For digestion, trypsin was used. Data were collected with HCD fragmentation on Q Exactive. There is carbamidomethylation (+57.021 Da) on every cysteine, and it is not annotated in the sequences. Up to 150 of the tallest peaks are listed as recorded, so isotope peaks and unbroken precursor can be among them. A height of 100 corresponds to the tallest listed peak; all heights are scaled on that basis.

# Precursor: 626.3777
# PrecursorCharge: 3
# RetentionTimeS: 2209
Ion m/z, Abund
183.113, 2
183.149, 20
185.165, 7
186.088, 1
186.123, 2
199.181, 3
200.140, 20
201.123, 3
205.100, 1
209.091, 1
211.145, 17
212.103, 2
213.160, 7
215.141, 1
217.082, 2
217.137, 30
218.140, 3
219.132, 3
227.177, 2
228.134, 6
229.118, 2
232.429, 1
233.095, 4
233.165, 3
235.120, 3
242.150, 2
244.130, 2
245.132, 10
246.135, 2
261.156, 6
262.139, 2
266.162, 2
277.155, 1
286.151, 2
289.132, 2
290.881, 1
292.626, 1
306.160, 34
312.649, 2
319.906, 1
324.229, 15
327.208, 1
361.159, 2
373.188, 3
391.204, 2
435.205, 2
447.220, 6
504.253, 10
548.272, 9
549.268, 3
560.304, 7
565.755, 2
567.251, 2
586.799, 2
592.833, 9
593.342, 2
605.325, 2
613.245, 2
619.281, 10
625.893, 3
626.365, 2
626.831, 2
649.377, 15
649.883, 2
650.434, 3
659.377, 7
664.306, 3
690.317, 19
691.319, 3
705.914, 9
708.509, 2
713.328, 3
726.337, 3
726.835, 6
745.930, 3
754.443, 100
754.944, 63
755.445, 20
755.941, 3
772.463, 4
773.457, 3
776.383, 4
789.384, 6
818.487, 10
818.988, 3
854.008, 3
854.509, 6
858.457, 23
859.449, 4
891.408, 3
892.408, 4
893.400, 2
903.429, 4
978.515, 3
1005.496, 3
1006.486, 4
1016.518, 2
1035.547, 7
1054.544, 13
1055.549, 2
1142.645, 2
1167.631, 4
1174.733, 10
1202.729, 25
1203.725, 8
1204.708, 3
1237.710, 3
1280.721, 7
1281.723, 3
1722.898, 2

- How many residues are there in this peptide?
  Number of residues: 17.

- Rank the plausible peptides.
  GLAKPILIGRPNVIEMR
Certainty: very strong

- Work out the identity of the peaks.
  y(2) 306.160
y(3) 435.205
y(7) 858.457
y(10) 2+ 592.833
y(11) 2+ 649.377
y(12) 2+ 705.914
y(13) 2+ 754.443
y(14) 2+ 818.487
y(15) 2+ 854.008
b(3) 242.150
y(2)-NH3 289.132
y(9)-NH3 1054.544
y(10)-NH3 1167.631
y(11)-NH3 1280.721
y(13)-NH3 2+ 745.930
internal PIL 324.229
internal PILIGR 650.434
y(11) 2+ isotope 649.883
y(13) 2+ isotope 754.944
y(13) 2+ 2nd isotope 755.445
y(13) 2+ 3rd isotope 755.941
y(14) 2+ isotope 818.988
y(9)-NH3 isotope 1055.549
y(11)-NH3 isotope 1281.723

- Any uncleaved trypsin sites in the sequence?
  The peptide contains none.